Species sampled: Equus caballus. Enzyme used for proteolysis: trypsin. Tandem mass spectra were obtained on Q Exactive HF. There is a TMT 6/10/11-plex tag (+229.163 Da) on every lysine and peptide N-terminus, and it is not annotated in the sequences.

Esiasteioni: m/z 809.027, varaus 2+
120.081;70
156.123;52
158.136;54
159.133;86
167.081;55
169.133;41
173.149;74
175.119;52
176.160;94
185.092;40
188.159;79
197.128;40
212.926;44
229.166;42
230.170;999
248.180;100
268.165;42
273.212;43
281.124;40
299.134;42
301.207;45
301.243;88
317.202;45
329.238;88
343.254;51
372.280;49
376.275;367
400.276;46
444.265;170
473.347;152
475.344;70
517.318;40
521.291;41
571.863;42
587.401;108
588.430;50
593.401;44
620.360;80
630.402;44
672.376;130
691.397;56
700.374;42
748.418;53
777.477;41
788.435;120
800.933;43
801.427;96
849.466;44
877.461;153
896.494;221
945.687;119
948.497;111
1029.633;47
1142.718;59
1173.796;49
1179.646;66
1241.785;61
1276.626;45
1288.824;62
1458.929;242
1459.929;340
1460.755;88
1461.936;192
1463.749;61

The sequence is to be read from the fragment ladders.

Given a precursor m/z of 809.027 and a charge of 2+, the neutral mass equals 1616.039 Da.

Stepping through the y ions from the C-terminus, beginning from water plus a proton (19.018):
y1 376.275: +357.257 = K(+229.16)
y2 475.344: +99.069 = V
y3 588.430: +113.086 = L/I
y4 945.687: +357.257 = K(+229.16)
y6 1173.796: +228.109 = a gap that could be D + L/I, or E + V, or M + P
y7 1288.824: +115.028 = D
From the end of the y ladder to the whole peptide (MH+): 328.22 = V with the terminal +229.16

Reading the b ions from the N-terminus, with a proton (1.007) as the start:
b1 329.238: +328.231 = V with the terminal +229.16
b2 444.265: +115.027 = D
b4 672.376: +228.111 = a gap that could be D + L/I, or E + V, or M + P
b5 1029.633: +357.257 = K(+229.16)
b6 1142.718: +113.085 = L/I
b7 1241.785: +99.067 = V
The gap from the last b ion to the whole peptide (MH+, less water) is 357.25, which corresponds to K(+229.16)

Sequence with mass gaps: VD(228.111 Da)KLVK. I and L are not distinguished.

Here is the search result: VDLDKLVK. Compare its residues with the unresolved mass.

Gap 228.111 -> LD (228.111)
Whole peptide: calculated 1616.048 Da, measured 1616.039.

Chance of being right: 0.99
Ions assigned: cleaved tag at 230.170 | a1 at 301.243 | b1 at 329.238 | y1 at 376.275 | b2 at 444.265 | y4++ at 473.347 | y2 at 475.344 | b6++ at 571.863 | y6++ at 587.401 | y3 at 588.430 | b4 at 672.376 | y4 at 945.687 | b5 at 1029.633 | b6 at 1142.718 | y6 at 1173.796 | b7 at 1241.785 | y7 at 1288.824